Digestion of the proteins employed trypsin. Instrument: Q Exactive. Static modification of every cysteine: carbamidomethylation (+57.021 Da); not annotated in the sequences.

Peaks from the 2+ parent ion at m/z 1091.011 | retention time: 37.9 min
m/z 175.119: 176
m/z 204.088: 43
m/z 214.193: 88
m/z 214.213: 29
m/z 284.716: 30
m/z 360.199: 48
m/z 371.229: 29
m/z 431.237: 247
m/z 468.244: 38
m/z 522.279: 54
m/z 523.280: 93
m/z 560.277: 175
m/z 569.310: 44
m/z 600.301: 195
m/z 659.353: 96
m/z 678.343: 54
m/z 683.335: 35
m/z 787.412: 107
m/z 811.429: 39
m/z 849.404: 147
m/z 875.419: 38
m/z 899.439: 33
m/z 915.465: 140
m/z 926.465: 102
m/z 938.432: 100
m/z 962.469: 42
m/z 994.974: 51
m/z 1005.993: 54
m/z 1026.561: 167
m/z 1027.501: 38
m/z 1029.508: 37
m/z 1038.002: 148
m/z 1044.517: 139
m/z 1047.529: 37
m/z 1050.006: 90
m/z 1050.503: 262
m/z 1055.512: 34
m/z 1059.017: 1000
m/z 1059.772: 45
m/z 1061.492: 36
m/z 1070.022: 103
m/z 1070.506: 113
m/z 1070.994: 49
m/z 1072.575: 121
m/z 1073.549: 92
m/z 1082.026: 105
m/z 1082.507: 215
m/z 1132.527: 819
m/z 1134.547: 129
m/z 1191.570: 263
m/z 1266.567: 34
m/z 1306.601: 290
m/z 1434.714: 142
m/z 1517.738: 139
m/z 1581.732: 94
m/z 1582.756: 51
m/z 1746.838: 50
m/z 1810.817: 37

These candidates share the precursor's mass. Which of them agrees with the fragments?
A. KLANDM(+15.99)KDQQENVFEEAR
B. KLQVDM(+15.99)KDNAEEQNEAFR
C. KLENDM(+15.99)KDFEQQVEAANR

Answer: C, KLENDM(+15.99)KDFEQQVEAANR. Count the b and y ions that match: 1 for A, 1 for B and 17 for C.

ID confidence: 90%
What each peak is:
* 175.12 = y1
* 214.19 = a2
* 360.20 = y3
* 371.23 = b3
* 431.24 = y4
* 468.24 = b4-NH3
* 560.28 = y5
* 600.30 = b5
* 659.35 = y6
* 683.34 = b6-CH4SO
* 787.41 = y7
* 811.43 = b7-CH4SO
* 875.42 = b7
* 915.47 = y8
* 938.43 = b16-NH3^2
* 994.97 = b17-H2O^2
* 1044.52 = y9
* 1059.02 = precursor-CH4SO^2
* 1082.03 = precursor-H2O^2
* 1082.51 = precursor-NH3^2
* 1191.57 = y10
* 1266.57 = b10
* 1306.60 = y11
* 1434.71 = y12
* 1517.74 = y13-CH4SO
* 1581.73 = y13
* 1810.82 = y15